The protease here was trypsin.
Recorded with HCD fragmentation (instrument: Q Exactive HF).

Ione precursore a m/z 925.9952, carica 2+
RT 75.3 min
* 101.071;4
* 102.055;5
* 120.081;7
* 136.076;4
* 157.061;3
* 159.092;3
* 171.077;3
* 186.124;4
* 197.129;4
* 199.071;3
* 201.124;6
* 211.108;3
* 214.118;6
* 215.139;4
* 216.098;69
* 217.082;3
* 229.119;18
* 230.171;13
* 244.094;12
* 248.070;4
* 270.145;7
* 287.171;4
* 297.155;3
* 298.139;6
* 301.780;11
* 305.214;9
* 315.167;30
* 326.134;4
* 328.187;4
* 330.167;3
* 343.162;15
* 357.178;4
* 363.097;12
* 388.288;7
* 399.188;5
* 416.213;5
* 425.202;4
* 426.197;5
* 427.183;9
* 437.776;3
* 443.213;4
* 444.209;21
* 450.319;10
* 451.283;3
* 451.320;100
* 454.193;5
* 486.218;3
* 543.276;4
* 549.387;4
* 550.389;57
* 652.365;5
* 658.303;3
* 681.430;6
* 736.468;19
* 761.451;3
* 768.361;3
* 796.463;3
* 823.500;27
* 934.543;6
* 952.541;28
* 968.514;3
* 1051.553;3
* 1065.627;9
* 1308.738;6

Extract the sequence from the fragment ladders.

The uncharged mass of the precursor at m/z 925.9952 (2+) is 1849.976 Da.

Here is the y series, read from the C-terminus and starting from water plus a proton (19.018):
y1 451.320: +432.302 = K(+304.21)
y2 550.389: +99.069 = V
y3 736.468: +186.079 = W
y4 823.500: +87.032 = S
y5 952.541: +129.041 = E
y6 1065.627: +113.086 = L/I
From: last y ion; to: whole peptide (MH+); difference: 785.36 = an unresolved gap

Beginning at a proton (1.007), read the b ions from the N-terminus:
b2 216.098: +215.091 = maybe N + T, or Q + S; order not shown
b3 315.167: +99.069 = V
b4 444.209: +129.042 = E
b5 543.276: +99.067 = V
b6 658.303: +115.027 = D

Between the cleavages of b 658.303 and y 1065.627, by the precursor mass: 128.06 = Q

So far the sequence reads [gap 215.091]VEVDQLESWVK[TMTpro], with masses in place of the unread parts. Any L could be I.

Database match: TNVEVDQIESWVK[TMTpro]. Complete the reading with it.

215.091: TN, 215.091 by calculation
Calculated mass 1849.975 Da; observed 1849.976 Da.

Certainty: confident
Explained peaks: 451.320 -> y1, 216.098 -> b2, 550.389 -> y2, 315.167 -> b3, 952.541 -> y5, 823.500 -> y4, 444.209 -> b4, 736.468 -> y3, 229.119 -> int(VE), 343.162 -> int(NVE), 244.094 -> int(DQ), 305.214 -> tag ion, 427.183 -> b4-NH3, 1065.627 -> y6, 201.124 -> int(VE-CO), 298.139 -> b3-NH3, 214.118 -> int(NV), 102.055 -> immonium E, 426.197 -> b4-H2O, 416.213 -> a4, 287.171 -> a3, 328.187 -> int(VEV), 101.071 -> immonium Q, 357.178 -> int(DQI), 186.124 -> int(NV-CO), 543.276 -> b5, 443.213 -> int(VEVD), 159.092 -> immonium W, 199.071 -> b2-NH3, 330.167 -> int(IES), 658.303 -> b6, 211.108 -> int(VE-H2O), 486.218 -> int(DQIE), 217.082 -> int(ES), 297.155 -> b3-H2O